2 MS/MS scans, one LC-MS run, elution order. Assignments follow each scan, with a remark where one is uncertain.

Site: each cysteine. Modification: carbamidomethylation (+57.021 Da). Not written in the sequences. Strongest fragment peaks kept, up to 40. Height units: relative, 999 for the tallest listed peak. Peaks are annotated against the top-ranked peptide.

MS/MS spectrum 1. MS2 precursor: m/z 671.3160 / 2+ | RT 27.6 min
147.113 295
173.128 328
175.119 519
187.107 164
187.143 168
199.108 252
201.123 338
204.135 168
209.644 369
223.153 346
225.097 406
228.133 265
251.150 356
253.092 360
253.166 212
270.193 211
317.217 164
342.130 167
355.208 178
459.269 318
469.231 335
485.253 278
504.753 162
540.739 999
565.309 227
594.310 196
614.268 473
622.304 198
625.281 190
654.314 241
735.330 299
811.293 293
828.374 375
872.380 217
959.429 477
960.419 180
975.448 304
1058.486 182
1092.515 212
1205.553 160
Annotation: -
Best candidate: not identified
Neutral mass: 1340.617 Da

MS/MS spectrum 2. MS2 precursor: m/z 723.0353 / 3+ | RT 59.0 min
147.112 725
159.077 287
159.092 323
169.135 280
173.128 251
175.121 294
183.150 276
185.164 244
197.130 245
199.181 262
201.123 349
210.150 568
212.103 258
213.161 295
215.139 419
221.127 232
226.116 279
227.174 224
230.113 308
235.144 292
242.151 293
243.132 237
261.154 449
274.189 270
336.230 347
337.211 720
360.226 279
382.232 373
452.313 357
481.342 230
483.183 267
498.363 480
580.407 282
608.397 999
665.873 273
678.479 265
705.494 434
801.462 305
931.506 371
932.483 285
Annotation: -
Best candidate: no peptide assigned
Neutral mass: 2166.084 Da

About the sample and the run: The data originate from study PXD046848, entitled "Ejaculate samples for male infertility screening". The sample comes from Homo sapiens. The study compares the proteome of whole ejaculate with the proteomes of seminal plasma and spermatozoa separated from the same ejaculate. The aim is to judge whether ejaculate can serve as a simple specimen for protein markers of male fertility. Semen came from three healthy normozoospermic fertile donors; each fraction was measured by label-free shotgun proteomics with technical replicate injections. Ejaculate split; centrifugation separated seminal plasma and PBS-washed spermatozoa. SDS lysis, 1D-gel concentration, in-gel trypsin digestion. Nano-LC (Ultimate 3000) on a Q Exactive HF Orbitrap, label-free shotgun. The sample: material: whole ejaculate; clinical group: healthy normozoospermic fertile. Protease for the digest: trypsin. Which instrument? Q Exactive HF.